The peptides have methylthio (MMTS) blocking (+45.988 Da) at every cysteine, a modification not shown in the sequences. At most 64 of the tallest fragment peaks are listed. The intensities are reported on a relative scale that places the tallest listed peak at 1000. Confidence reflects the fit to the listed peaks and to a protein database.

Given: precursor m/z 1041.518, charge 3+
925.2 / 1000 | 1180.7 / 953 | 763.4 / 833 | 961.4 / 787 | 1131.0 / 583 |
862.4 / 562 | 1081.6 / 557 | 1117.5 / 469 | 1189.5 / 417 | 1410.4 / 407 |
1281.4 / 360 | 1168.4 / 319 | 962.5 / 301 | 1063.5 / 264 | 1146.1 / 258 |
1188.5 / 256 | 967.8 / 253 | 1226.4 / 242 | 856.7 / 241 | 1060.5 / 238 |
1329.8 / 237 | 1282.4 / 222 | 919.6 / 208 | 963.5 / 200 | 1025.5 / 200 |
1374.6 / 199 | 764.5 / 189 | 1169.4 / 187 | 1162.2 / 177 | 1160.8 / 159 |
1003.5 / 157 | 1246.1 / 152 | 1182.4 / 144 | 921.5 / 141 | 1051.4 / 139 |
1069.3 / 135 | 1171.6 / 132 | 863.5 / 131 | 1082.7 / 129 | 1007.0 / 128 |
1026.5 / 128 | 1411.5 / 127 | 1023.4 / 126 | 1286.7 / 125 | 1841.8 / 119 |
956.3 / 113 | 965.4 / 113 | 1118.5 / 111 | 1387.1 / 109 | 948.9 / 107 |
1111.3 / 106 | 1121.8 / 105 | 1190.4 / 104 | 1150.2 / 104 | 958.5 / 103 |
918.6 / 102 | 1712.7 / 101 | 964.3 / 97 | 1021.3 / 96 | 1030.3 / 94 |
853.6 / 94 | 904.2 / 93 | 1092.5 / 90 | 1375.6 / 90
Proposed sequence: LRDPTTCAFMVEPIQGEAGVVVPDAGYLK, secure, 99%
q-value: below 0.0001
Precursor neutral mass: 3121.532 Da
Assignments:
m/z 763.4: y7
m/z 862.4: y8 +V
m/z 961.4: y9 +V
m/z 1060.5: y10 +V
m/z 1117.5: y11 +G
m/z 1188.5: y12 +A
m/z 1374.6: y14 +GE
m/z 1712.7: y17 +PIQ
m/z 856.7: y17^2+
m/z 1841.8: y18 +E
m/z 921.5: y18^2+
m/z 1146.1: y22^2+
m/z 904.2: b8
m/z 1051.4: b9 +F
m/z 1182.4: b10 +M
m/z 1281.4: b11 +V
m/z 1410.4: b12 +E
m/z 967.8: b17^2+
m/z 1003.5: b18^2+ +A
m/z 1081.6: b20^2+ +GV
m/z 1131.0: b21^2+ +V
m/z 1180.7: b22^2+ +V
m/z 1286.7: b24^2+ +PD
m/z 764.5: y7 isotope
m/z 863.5: y8 isotope
m/z 962.5: y9 isotope
m/z 1118.5: y11 isotope
m/z 1282.4: b11 isotope
m/z 1375.6: y14 isotope
m/z 1411.5: b12 isotope

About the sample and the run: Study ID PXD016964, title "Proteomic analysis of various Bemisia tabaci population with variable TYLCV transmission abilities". Sample origin: Bemisia tabaci. Experimental condition: material: whole adult insects; medium: cotton seedlings. Proteins were cut into peptides with trypsin. Note that the instrument was LTQ Orbitrap Velos. MS2 resolution: low (0.5 m/z tolerance).